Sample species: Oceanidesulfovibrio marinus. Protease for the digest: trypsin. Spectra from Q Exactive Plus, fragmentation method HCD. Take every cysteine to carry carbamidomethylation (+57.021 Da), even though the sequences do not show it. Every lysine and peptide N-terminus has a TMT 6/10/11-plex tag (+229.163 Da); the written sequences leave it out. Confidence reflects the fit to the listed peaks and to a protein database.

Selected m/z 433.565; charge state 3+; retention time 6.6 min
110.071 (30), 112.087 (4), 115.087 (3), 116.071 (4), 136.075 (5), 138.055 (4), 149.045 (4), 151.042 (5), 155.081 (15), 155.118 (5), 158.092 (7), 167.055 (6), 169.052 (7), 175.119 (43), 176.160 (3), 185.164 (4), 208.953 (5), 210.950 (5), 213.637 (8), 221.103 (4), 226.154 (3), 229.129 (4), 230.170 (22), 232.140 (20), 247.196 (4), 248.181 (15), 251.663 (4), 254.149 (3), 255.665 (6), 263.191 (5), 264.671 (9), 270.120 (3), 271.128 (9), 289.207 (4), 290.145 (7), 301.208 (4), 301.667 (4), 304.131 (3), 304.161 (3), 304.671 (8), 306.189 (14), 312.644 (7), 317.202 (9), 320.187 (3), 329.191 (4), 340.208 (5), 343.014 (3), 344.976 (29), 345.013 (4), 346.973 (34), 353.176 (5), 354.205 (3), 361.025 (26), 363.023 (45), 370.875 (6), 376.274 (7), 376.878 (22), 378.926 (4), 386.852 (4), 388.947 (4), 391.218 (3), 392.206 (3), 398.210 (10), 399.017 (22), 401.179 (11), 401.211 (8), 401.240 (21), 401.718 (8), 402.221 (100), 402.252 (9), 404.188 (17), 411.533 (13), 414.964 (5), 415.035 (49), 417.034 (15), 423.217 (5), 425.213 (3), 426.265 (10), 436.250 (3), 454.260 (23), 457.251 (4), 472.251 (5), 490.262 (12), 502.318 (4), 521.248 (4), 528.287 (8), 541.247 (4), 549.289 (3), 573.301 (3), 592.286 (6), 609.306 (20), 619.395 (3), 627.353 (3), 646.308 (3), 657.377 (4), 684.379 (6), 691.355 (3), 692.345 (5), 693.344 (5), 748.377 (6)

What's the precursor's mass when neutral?
1297.673 Da, i.e. (m/z − 1.00728) × 3.

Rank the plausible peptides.
SHPGVAAM[Oxidation]QR
Match confidence: 99%

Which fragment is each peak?
110.071 [Imm-H], 112.087 [Imm-R-NH3], 158.092 [y_1-NH3], 175.119 [y_1], 230.170 [tag ion], 289.207 [a_1], 304.671 [b_4++], 317.202 [b_1], 354.205 [b_5++], 391.218 [y_8-CH4SO++], 423.217 [y_8++], 426.265 [a_2], 436.250 [b_2-H2O], 454.260 [b_2], 457.251 [y_4-CH4SO], 521.248 [y_4], 528.287 [y_5-CH4SO], 592.286 [y_5], 627.353 [y_6-CH4SO], 684.379 [y_7-CH4SO], 691.355 [y_6], 748.377 [y_7]

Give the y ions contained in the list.
y1, y4, y5, y6, y7 and y8.

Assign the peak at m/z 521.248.
The peak at m/z 521.248 comes from y_4, that is, the last 4 residues (AMQR), charge 1+.

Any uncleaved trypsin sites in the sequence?
No.